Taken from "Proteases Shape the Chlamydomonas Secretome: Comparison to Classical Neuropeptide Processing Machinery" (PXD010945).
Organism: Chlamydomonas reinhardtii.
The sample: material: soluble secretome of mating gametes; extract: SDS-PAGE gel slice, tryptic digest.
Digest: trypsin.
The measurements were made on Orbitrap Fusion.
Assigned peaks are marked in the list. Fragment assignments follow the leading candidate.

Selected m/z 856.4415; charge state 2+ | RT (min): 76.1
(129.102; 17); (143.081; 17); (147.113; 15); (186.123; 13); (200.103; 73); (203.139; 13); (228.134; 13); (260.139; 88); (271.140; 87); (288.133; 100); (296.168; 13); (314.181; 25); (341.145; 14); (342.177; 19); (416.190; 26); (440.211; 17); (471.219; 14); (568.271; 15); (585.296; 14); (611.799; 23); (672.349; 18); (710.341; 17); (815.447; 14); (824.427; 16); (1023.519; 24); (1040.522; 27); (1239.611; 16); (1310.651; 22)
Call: no peptide assigned